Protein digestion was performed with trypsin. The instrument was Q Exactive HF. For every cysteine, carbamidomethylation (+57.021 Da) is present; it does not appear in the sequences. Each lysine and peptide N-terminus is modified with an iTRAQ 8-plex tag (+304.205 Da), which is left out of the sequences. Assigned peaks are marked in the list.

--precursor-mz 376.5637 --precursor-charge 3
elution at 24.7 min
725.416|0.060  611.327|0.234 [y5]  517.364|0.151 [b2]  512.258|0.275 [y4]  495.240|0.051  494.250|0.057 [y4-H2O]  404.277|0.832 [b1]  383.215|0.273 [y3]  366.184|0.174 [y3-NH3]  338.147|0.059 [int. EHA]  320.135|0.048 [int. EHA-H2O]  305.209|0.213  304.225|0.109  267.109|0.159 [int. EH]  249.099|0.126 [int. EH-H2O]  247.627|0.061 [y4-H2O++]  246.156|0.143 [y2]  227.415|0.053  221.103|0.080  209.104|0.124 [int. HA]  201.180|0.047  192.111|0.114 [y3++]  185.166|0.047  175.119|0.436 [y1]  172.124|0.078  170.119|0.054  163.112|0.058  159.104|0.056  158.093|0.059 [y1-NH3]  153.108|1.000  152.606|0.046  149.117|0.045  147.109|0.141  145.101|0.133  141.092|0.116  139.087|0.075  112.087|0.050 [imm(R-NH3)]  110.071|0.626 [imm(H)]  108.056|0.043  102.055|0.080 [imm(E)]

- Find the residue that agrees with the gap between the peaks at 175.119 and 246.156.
  The residue mass of alanine (A) is 71.037, which matches the gap of 71.037.

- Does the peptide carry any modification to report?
  No, nothing to report.

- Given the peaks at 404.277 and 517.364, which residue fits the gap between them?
  For a gap of 113.087, the match is leucine or isoleucine (L/I), with residue mass 113.084.

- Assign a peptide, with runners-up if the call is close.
  VIVEHAR 99%

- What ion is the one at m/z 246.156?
  It is y2 at m/z 246.156: the last 2 residues (AR), charge 1+.

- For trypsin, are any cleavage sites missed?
  Count: 0.

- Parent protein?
  Serine and arginine rich splicing factor 4 (SRSF4, A0A452FLL1), residues 65 to 71 (shared; other genes: 1).

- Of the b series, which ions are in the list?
  b1 and b2.